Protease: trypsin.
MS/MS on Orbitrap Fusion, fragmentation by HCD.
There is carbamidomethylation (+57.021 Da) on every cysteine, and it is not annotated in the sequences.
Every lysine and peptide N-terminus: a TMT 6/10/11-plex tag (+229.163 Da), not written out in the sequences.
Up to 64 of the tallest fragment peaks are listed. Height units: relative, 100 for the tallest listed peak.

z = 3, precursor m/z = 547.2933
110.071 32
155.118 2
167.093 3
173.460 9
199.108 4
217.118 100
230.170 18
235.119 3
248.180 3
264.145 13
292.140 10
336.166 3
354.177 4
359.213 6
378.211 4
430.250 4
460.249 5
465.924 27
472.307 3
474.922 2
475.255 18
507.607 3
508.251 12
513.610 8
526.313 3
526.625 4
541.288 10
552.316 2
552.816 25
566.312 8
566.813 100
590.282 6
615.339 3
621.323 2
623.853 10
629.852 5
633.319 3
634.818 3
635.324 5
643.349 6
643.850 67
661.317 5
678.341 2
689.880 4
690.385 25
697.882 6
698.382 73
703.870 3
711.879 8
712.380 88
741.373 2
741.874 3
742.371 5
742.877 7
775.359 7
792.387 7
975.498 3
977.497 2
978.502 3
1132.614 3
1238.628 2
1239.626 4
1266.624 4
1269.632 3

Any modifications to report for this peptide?
No, there is none to report.

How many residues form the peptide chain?
Its length is 11 residues.

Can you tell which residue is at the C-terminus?
Threonine (T)

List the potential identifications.
EACANKPGHPT
Reliability: 99%
Close rivals: none

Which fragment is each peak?
110.07	imm H
199.11	y2-H2O
217.12	y2
230.17	intact tag
235.12	int. HP
292.14	int. PGH
336.17	y3-H2O
354.18	y3
359.21	b1
430.25	b2
472.31	int. NK
508.25	y5
541.29	p-H2O+++
566.81	b6++
590.28	b3
615.34	b7++
633.32	a4
643.85	b8++
661.32	b4
703.87	b9-NH3++
712.38	b9++
775.36	b5
1132.61	b6

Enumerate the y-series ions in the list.
y2, y3 and y5.

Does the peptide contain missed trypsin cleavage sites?
None.